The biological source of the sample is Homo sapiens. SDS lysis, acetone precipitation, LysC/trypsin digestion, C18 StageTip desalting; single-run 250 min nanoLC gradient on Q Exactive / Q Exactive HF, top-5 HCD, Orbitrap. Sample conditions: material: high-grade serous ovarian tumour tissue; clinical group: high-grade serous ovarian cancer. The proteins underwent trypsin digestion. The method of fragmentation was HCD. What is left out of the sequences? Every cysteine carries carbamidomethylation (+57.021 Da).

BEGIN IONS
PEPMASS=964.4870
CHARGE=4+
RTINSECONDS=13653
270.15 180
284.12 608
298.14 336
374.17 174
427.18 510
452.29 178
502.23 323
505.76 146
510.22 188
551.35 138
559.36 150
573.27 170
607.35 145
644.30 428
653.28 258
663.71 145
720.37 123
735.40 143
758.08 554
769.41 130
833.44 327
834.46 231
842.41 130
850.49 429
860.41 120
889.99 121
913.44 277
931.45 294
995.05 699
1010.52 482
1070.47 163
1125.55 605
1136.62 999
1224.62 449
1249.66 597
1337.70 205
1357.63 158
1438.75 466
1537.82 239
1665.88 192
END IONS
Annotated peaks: b3-H2O (270.15), internal EPG (284.12), internal APE (298.14), internal PEF (374.17), internal PEAE (427.18), internal PLLQ (452.29), internal PEFQ (502.23), y9 2+ (505.76), internal PEPGE (510.22), internal PLLQV (551.35), y5 (559.36), internal PEFQA (573.27), internal PEFQAA (644.30), internal PEAEPE (653.28), y18 3+ (663.71), y21 3+ (758.08), y14 2+ (769.41), y15 2+ (833.44), b8-H2O (842.41), y8 (850.49), b8 (860.41), y16 2+ (889.99), b9-H2O (913.44), b9 (931.45), y18 2+ (995.05), y9 (1010.52), y10 (1125.55), y21 2+ (1136.62), y11 (1224.62), y23 2+ (1249.66), y12 (1337.70), b13 (1357.63), y13 (1438.75), y14 (1537.82), y15 (1665.88)
Peptide: SSLPEFQAAPEAEPEPGEPLLQVTLVDCPGHASLIR [90%]
PTMs: only the fixed ones | Mass error: -0.2 ppm | Share of listed intensity explained: 93% | Cleavages seen: 15 of 35 | Source protein: Selenocysteine-specific elongation factor (EEFSEC, P57772)